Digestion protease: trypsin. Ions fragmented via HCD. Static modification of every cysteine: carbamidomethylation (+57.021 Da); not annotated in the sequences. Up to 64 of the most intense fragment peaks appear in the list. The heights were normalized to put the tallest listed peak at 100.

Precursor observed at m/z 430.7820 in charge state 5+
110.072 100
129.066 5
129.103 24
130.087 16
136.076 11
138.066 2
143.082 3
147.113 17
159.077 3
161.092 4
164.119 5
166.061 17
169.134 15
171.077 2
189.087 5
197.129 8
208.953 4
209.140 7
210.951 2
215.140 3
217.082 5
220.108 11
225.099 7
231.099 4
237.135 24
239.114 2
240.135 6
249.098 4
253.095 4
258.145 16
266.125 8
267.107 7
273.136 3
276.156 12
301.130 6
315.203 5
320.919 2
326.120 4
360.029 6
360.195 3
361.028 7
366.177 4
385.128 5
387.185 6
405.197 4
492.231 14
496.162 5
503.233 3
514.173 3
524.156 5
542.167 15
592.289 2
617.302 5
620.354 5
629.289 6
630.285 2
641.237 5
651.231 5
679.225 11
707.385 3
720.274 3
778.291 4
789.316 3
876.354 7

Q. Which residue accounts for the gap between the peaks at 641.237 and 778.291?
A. Here the gap is 137.054, a match for histidine (H) with its residue mass of 137.059.

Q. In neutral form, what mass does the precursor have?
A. 2148.874 Da; that is (m/z − 1.00728) times 5.

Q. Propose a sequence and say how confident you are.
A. VHECDHPVYHSCHSEEK, probability 0.99

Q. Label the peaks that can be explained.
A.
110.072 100 imm(H)
129.066 5 n/a
129.103 24 y1-H2O
130.087 16 y1-NH3
136.076 11 imm(Y)
138.066 2 n/a
143.082 3 n/a
147.113 17 y1
159.077 3 n/a
161.092 4 n/a
164.119 5 n/a
166.061 17 n/a
169.134 15 internal PV-CO
171.077 2 n/a
189.087 5 internal SE-CO
197.129 8 internal PV
208.953 4 n/a
209.140 7 a2
210.951 2 n/a
215.140 3 n/a
217.082 5 internal SE
220.108 11 n/a
225.099 7 internal HS
231.099 4 n/a
237.135 24 b2
239.114 2 internal HE-CO
240.135 6 n/a
249.098 4 internal HE-H2O
253.095 4 internal DH
258.145 16 y2-H2O
266.125 8 n/a
267.107 7 internal HE
273.136 3 internal YH-CO
276.156 12 y2
301.130 6 internal YH
315.203 5 n/a
320.919 2 n/a
326.120 4 n/a
360.029 6 n/a
360.195 3 n/a
361.028 7 n/a
366.177 4 b3
385.128 5 internal HSC
387.185 6 y3-H2O
405.197 4 y3
492.231 14 y4
496.162 5 n/a
503.233 3 n/a
514.173 3 internal CHSE
524.156 5 n/a
542.167 15 internal HECD
592.289 2 n/a
617.302 5 n/a
620.354 5 n/a
629.289 6 y5
630.285 2 n/a
641.237 5 b5
651.231 5 n/a
679.225 11 n/a
707.385 3 n/a
720.274 3 n/a
778.291 4 b6
789.316 3 y6
876.354 7 y7

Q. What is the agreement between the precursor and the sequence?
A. The error is -0.3 ppm, given a calculated m/z of 430.7821.